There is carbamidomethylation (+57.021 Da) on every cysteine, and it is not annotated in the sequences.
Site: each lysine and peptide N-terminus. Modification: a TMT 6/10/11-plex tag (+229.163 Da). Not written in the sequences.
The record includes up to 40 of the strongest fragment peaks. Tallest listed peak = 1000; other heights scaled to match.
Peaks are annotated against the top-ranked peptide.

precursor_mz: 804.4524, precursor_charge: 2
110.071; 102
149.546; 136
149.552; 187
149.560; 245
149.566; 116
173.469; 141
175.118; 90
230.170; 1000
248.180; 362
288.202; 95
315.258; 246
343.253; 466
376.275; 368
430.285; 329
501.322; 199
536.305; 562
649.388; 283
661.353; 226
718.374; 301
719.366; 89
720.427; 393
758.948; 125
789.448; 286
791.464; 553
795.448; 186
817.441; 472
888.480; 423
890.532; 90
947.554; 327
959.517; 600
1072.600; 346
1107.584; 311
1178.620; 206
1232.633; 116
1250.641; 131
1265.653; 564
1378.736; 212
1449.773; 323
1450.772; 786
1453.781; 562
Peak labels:
230.170  whole tag
315.258  a(1)
343.253  b(1)
376.275  y(1)
430.285  b(2)
501.322  b(3)
536.305  y(2)
649.388  y(3)
661.353  b(4)
718.374  b(5)
720.427  y(4)
789.448  a(6)
791.464  y(5)
795.448  parent-H2O²⁺
817.441  b(6)
888.480  b(7)
890.532  y(6)
947.554  y(7)
959.517  b(8)
1072.600  b(9)
1107.584  y(8)
1178.620  y(9)
1232.633  b(10)
1265.653  y(10)
Assignment: LSACGVAAICK [high]
PTMs: only the fixed ones | Monoisotopic mass: 1606.8941 Da | Precursor error: -2.4 ppm | Bond coverage: 10 of 10 | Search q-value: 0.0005 | Protein's organism: Chaetomium thermophilum | Residues whose order the peaks leave open: none

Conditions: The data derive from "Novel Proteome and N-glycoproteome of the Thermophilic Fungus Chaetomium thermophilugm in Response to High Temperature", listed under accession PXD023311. This sample is of Thermochaetoides thermophila origin. enzyme=trypsin. Spectra were acquired by HCD fragmentation; the instrument was Q Exactive Plus.